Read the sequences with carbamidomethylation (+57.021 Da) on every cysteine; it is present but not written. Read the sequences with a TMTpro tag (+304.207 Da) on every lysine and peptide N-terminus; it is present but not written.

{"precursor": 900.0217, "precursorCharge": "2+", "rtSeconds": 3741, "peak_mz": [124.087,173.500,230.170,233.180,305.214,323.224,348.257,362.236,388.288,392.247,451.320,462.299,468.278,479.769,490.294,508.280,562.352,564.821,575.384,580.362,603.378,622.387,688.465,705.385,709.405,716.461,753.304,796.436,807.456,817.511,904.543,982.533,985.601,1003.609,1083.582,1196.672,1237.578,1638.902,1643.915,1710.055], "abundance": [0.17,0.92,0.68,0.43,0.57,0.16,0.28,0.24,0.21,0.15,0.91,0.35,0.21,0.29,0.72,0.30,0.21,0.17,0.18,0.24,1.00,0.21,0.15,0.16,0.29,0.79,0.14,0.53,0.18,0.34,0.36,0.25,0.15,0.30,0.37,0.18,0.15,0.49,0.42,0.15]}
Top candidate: GQLLTSVSEEK - confident, 99%
PTMs: only the fixed ones
Theoretical neutral mass: 1798.0333 Da
Backbone bonds with an ion: 10 of 10
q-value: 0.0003
From protein: Proenkephalin-B (Pdyn, P06300)
Organism: Rattus norvegicus
Order not shown by the fragments: none
Fragment annotation: {"tag ion": 305.214, "b_1": 362.236, "y_1": 451.320, "a_2": 462.299, "b_2": 490.294, "y_2-H2O": 562.352, "a_3": 575.384, "y_2": 580.362, "b_3": 603.378, "a_4": 688.465, "y_3": 709.405, "b_4": 716.461, "y_4": 796.436, "b_5": 817.511, "b_6": 904.543, "y_6": 982.533, "b_7-H2O": 985.601, "b_7": 1003.609, "y_7": 1083.582, "y_8": 1196.672}

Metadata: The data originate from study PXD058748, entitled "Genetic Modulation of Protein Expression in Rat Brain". Biological source: Rattus norvegicus. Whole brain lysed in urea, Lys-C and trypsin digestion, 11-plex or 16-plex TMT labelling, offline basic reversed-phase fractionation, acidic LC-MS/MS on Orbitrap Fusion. Sample details: material: whole brain. Digestion protease: trypsin. These are HCD spectra acquired on Orbitrap Fusion.